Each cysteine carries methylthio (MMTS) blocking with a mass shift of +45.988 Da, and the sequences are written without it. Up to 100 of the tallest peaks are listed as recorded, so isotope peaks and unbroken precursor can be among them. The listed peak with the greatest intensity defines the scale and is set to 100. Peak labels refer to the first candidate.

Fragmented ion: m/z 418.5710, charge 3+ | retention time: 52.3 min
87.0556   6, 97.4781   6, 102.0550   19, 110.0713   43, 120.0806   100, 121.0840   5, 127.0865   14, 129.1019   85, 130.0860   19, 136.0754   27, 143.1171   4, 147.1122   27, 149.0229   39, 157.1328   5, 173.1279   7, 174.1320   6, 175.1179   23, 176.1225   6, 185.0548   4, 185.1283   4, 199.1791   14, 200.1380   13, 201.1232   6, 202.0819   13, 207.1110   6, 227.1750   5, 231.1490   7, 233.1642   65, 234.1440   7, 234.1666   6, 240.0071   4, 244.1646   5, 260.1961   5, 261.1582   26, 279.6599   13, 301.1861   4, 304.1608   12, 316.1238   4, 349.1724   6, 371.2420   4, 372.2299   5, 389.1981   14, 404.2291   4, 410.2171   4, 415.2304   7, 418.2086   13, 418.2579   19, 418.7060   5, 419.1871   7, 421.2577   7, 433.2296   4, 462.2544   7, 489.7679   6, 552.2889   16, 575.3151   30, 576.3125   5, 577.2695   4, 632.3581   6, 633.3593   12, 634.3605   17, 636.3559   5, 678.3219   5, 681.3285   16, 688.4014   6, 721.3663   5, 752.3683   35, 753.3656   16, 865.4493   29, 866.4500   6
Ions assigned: Imm-F (120.0806) | y1-H2O (129.1019) | Imm-H (110.0713) | y7 (752.3683) | y8 (865.4493) | y1 (147.1122) | Imm-E (102.0550) | y1-NH3 (130.0860) | y5 (552.2889) | y6 (681.3285) | y7 isotope (753.3656) | y4 (415.2304) | y8 isotope (866.4500) | y9++ (489.7679) | Imm-N (87.0556) | y2 (244.1646) | Imm-F isotope (121.0840) | b3-NH3 (372.2299) | y3 (301.1861) | b3-H2O (371.2420) | y8++ (433.2296)
Proposed sequence: KFLLAEHNGPK (near certain, 99%)
Mods: none
Theoretical neutral mass: 1252.6928 Da
Intensity explained: 46%
Protein: Arrestin-related trafficking adapter 6 (ALY1, P36117)

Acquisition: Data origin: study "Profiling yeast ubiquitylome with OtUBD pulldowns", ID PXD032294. Sample from Saccharomyces cerevisiae. Conditions of this sample: material: whole cell lysate, affinity pulldown eluate; medium: YPD; time: mid-exponential phase. Enzyme used for proteolysis: trypsin. Which instrument? Q Exactive.